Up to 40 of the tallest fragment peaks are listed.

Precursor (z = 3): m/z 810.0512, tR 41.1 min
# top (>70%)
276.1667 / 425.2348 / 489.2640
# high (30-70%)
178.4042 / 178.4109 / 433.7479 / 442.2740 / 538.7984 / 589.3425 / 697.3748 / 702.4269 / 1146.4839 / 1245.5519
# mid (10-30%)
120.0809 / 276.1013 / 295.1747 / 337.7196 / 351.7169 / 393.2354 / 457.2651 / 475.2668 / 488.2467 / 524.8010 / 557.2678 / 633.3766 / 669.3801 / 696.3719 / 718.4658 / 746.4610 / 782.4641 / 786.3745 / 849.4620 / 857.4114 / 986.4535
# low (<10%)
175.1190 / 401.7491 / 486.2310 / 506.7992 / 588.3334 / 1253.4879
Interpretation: [TMTpro]-HFIM[Oxidation]QVVC[Carbamidomethyl]EATQC[Carbamidomethyl]P[Oxidation]DTR
Conf.: 40%
Alternative assignments: something else (60%)
Marked peaks: 489.2640 = b5++, 425.2348 = b4++, 276.1667 = y2, 442.2740 = b1, 589.3425 = b2, 702.4269 = b3, 538.7984 = b6++, 295.1747 = b2++, 351.7169 = b3++, 849.4620 = b4, 120.0809 = immonium F, 276.1013 = int M[Oxidation]Q, 1253.4879 = y10, 486.2310 = y4-H2O, 588.3334 = b7++, 175.1190 = y1

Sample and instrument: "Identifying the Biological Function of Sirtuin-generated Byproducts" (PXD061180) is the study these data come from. The sample was taken from Homo sapiens. Recorded for this sample: strain: HCT116; material: cell lysate; extract: soluble fraction after 48-58 °C heat gradient; multiplexed treatments: water control, O-acetyl-ADP-ribose, ADP-ribose, nicotinamide, NAD, AMP (1 mM each). The digestion used trypsin. The mass spectrometer used was Orbitrap Fusion Lumos, with HCD as the fragmentation method.